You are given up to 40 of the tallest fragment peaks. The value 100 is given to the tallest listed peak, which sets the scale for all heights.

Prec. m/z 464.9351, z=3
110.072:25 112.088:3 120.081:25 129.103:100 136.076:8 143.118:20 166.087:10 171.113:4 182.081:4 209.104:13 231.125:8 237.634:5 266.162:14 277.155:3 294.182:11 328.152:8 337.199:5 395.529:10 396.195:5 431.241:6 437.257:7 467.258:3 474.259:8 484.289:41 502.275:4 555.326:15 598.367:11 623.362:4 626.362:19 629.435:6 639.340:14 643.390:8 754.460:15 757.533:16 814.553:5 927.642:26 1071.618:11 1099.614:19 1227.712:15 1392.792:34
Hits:
1. RVIDAAKHAHKF | 99%
Modifications: none
Molecular formula: C63H101N21O15
Theoretical neutral mass: 1391.7786 Da
Intensity explained: 59%
Taxon: Homo sapiens
Observed mass: 1391.783 Da
Order not fixed by the main ion series: R1-D4
Fragment annotation:
Imm-H: 110.072
Imm-R-NH3: 112.088
Imm-F: 120.081
y1: 166.087
internal HA: 209.104
internal KH: 266.162
y2-NH3: 277.155
y2: 294.182
internal AKH: 337.199
y3: 431.241
b8-H2O 2+: 437.257
b4-NH3: 467.258
internal KHAH: 474.259
b4: 484.289
y4: 502.275
b5: 555.326
a6: 598.367
b6: 626.362
y5: 639.340
b7: 754.460
a10: 1071.618
b10: 1099.614
b11: 1227.712
precursor: 1392.792

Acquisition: In terms of species, the sample is from Homo sapiens. Recorded for this sample: extract: MHC class I immunoprecipitated peptides. Note that the peptides were measured with no protease digestion. Spectrometer: orbitrap.